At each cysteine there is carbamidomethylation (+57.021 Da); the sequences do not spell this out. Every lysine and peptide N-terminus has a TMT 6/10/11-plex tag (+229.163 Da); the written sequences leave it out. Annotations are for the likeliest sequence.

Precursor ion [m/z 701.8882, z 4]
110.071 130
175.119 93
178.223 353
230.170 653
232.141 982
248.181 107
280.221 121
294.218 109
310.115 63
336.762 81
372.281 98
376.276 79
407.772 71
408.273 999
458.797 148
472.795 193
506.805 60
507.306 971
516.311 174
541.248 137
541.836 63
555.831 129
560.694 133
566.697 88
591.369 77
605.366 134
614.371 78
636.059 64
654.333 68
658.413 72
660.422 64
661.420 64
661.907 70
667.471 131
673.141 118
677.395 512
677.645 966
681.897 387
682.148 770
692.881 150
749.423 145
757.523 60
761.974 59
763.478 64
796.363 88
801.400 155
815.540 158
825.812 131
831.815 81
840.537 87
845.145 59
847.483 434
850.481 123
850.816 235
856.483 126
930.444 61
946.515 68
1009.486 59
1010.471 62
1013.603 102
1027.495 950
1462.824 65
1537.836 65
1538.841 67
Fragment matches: {"110.071": "Imm-H", "175.119": "y1", "230.170": "cleaved tag", "232.141": "y2", "294.218": "b1^2+", "310.115": "internal GHD", "408.273": "b3^2+", "472.795": "b4^2+", "507.306": "b5-H3PO4^2+", "541.248": "y5", "555.831": "b6-H3PO4^2+", "605.366": "b7-H3PO4^2+", "654.333": "y6", "661.907": "b8-H3PO4^2+", "667.471": "internal PVLK", "677.395": "prec-H3PO4^4+", "677.645": "prec-H3PO4^4+ isotope", "692.881": "y10^2+", "749.423": "y11^2+", "801.400": "y7", "815.540": "b3", "840.537": "b9-H3PO4^2+", "847.483": "y13^2+", "930.444": "y8", "946.515": "y15-H3PO4^2+", "1009.486": "y9-H2O", "1010.471": "y9-NH3", "1013.603": "b5-H3PO4", "1027.495": "y9"}
Match: KLDES(+79.97)PVLKPEFIGHDGR
P(correct): 0.99
Formula: C115[13C]12H206N28[15N]3O37P
Error: -0.2 ppm
Matched intensity: 66%
Bond coverage: 13 of 17
Residues the ladder does not order: L2-D3, P6-V7, G14-D16

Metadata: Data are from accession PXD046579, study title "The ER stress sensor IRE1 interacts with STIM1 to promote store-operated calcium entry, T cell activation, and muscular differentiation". organism=Mus musculus. Digest: trypsin. Run on Orbitrap Fusion Lumos, fragmented with HCD.